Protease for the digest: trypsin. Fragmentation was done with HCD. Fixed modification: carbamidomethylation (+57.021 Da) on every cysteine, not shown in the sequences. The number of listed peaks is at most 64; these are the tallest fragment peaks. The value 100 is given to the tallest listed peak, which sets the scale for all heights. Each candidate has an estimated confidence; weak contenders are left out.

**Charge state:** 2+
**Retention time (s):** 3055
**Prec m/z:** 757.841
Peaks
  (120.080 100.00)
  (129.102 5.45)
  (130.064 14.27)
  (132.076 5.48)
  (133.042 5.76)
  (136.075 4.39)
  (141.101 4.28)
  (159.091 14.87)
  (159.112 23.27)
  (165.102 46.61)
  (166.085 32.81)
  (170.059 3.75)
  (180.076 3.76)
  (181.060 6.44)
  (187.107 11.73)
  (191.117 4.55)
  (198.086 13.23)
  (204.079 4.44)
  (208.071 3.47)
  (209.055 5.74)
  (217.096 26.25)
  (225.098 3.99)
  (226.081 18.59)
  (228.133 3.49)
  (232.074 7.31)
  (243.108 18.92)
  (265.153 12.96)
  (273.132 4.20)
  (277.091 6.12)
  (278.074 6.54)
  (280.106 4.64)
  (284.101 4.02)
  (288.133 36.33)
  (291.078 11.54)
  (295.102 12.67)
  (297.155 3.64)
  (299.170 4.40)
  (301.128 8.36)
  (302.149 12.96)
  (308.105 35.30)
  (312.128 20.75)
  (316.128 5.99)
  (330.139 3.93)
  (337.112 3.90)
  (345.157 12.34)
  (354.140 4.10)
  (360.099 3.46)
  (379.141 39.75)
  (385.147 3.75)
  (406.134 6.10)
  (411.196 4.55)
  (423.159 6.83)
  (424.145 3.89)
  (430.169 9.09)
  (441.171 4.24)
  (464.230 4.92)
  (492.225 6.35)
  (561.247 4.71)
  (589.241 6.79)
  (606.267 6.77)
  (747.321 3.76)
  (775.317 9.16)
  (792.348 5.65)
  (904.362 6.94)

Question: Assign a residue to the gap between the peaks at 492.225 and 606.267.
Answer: Observed difference: 114.042. Matching residue: asparagine (N). Residue mass: 114.043.

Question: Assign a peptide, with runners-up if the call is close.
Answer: FCALNWENQSVF
P(correct): 99%

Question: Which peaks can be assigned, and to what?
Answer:
120.080: immonium F
379.141: b3
308.105: b2
166.085: y1
312.128: internal NQS-18
159.091: immonium W
265.153: y2
345.157: internal CAL
775.317: b6-17
430.169: internal NWE
904.362: b7-17
589.241: b5-17
606.267: b5
492.225: b4
133.042: immonium C(cam)
792.348: b6
464.230: a4
299.170: internal ALN
330.139: internal NQS

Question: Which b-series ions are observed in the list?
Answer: b2, b3, b4, b5 and b6.

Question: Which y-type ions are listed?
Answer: y1 and y2.

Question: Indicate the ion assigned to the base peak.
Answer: At m/z 120.080 the ion is immonium F, which denotes the immonium ion of phenylalanine.